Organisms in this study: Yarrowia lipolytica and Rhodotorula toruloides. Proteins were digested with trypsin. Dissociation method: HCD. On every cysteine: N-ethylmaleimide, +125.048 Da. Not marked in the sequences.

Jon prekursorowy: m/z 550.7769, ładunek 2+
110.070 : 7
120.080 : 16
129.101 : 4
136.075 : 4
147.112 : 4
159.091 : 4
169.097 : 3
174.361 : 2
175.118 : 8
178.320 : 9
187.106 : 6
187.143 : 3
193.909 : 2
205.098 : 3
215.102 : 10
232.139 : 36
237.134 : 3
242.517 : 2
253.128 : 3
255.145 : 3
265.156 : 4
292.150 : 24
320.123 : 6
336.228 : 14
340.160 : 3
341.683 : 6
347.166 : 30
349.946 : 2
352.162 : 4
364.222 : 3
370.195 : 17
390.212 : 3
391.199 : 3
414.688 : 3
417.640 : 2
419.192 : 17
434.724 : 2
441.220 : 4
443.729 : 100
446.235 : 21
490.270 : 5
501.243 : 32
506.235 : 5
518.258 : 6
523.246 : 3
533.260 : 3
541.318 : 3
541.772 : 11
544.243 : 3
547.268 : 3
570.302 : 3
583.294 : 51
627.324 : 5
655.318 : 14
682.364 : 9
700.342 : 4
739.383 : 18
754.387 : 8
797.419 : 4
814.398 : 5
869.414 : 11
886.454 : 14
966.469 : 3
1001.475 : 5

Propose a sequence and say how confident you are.
1. VDFGVHVN(+0.98)GR (confidence 99%)

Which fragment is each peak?
175.118 [y1], 232.139 [y2], 347.166 [y3], 446.235 [y4], 583.294 [y5], 292.150 [y5^2], 682.364 [y6], 341.683 [y6^2], 739.383 [y7], 370.195 [y7^2], 886.454 [y8], 443.729 [y8^2], 1001.475 [y9], 501.243 [y9^2], 215.102 [b2], 419.192 [b4], 518.258 [b5], 655.318 [b6], 754.387 [b7], 869.414 [b8], 187.106 [a2], 391.199 [a4], 627.324 [a6], 541.772 [parent-18^2], 205.098 [FG internal], 237.134 [VH internal], 320.123 [DFG internal], 352.162 [HVN(+0.98) internal], 441.220 [FGVH internal], 110.070 [H immonium], 120.080 [F immonium]

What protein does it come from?
Methionine aminopeptidase 2 (RHTO0S_03e09868g, A0A061AMY3, Rhodotorula toruloides), residues 219 to 228; the same sequence is also encoded elsewhere (other genes: 3).

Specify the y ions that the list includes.
y1, y2, y3, y4, y5, y6, y7, y8 and y9.